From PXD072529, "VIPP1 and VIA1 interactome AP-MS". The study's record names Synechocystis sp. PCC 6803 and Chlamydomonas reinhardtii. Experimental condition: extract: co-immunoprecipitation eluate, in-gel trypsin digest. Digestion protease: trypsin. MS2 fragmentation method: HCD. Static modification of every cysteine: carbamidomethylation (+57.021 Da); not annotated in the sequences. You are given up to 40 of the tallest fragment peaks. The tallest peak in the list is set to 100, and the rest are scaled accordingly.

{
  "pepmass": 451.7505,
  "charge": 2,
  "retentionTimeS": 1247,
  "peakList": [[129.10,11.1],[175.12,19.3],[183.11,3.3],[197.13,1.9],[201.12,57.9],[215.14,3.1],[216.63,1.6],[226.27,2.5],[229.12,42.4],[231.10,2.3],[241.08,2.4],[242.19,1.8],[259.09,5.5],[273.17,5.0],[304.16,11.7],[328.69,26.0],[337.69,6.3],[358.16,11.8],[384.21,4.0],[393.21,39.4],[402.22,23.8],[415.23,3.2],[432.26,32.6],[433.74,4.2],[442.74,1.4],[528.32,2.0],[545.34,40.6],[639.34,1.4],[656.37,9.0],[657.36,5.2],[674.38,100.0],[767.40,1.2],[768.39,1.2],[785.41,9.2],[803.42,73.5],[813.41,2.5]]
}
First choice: VEEIKER
Confidence in the match: secure
Monoisotopic mass: 901.4869 Da | Precursor mass error: -0.5 ppm | Intensity explained: 93% | Bond coverage: 6 of 6 | Order not shown by the fragments: none
Matched peaks:
ion	m/z
y1	175.12
a2	201.12
b2	229.12
EE-CO internal	231.10
EE-H2O internal	241.08
IK internal	242.19
EE internal	259.09
y4++	273.17
y2	304.16
y5-H2O++	328.69
y5++	337.69
b3	358.16
y6-H2O++	393.21
y6++	402.22
y3-NH3	415.23
y3	432.26
prec-H2O++	442.74
y4-NH3	528.32
y4	545.34
y5-H2O	656.37
y5-NH3	657.36
y5	674.38
y6-H2O	785.41
y6	803.42